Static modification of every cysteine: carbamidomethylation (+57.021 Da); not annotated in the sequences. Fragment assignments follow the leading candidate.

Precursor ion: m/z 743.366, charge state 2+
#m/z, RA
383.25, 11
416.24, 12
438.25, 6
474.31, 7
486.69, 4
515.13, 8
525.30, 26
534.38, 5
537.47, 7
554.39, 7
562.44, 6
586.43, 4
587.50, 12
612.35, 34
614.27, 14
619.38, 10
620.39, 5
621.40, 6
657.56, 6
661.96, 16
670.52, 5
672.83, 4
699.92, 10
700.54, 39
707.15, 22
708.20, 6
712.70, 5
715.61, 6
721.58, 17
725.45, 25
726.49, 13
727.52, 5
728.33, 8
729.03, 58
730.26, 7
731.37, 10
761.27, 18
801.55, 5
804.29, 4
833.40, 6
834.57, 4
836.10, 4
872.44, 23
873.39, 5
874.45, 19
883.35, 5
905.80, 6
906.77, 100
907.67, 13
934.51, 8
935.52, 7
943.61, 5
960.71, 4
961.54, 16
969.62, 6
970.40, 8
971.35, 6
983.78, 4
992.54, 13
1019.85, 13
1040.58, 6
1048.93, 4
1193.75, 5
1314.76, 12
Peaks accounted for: 438.25 (y3); 525.30 (y4); 612.35 (y5); 725.45 (y6); 872.44 (y7); 1314.76 (y11); 515.13 (b4); 614.27 (b5); 761.27 (b6); 874.45 (b7); 961.54 (b8); 383.25 (b3-NH3); 943.61 (b8-H2O); 586.43 (a5); 726.49 (y6 13C); 873.39 (y7 13C)
Top candidate: (+43.01)-QLDDVFLSSYQK (prob. 90%)
Monoisotopic mass: 1484.7147 Da
Share of listed intensity explained: 31%
Bonds covered: 7 of 11
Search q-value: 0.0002
Taxon: Bacillus subtilis
Order not fixed by the main ion series: L2-D4, Y10-K12

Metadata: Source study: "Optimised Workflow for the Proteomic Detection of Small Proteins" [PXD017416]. Sample organism: Bacillus subtilis subsp. subtilis str. 168. Sample details: strain: 168 trp+; material: cells; extract: Lys-C digest; method: LTQ Orbitrap Elite, CID. Frag. method: CID. Fragment m/z values are accurate only to about 0.5.